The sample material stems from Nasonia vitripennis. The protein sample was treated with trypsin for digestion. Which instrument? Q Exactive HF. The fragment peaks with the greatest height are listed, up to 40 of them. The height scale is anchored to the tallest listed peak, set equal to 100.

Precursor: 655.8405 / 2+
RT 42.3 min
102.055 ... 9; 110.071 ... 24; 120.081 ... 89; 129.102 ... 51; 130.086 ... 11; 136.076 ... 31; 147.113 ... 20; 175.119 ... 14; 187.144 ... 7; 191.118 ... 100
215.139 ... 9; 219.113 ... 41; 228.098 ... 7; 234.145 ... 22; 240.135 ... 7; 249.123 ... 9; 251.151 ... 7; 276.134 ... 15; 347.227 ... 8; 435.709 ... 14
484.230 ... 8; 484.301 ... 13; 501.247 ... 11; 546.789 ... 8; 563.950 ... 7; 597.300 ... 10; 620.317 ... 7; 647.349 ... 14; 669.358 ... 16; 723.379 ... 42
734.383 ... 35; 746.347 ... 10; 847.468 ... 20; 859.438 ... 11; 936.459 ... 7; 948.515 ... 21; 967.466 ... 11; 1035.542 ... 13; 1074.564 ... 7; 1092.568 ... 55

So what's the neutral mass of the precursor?
1309.666 Da, which is the difference m/z − 1.00728 multiplied by 2.

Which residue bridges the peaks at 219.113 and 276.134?
With a residue mass of 57.021, glycine (G) matches the gap of 57.021.

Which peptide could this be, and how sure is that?
AFGSTLSYHISK
Confidence: 99%

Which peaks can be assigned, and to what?
110.071 immonium H
120.081 immonium F
129.102 y1-H2O
130.086 y1-NH3
136.076 immonium Y
147.113 y1
187.144 TL-CO internal
191.118 a2
215.139 TL internal
219.113 b2
234.145 y2
251.151 HI internal
276.134 b3
347.227 y3
501.247 LSYH internal
546.789 y10^2
620.317 y11^2
647.349 y5
734.383 y6
847.468 y7
948.515 y8
1035.542 y9
1074.564 y10-H2O
1092.568 y10

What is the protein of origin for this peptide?
glutamate synthase (NADH) (A0A7M7QRP9), residues 1299 to 1310 (shared; other genes: 2).

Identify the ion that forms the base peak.
The annotation at m/z 191.118 is a2, which stands for the first 2 residues (AF), charge 1+, minus CO.

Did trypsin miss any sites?
Count: 0.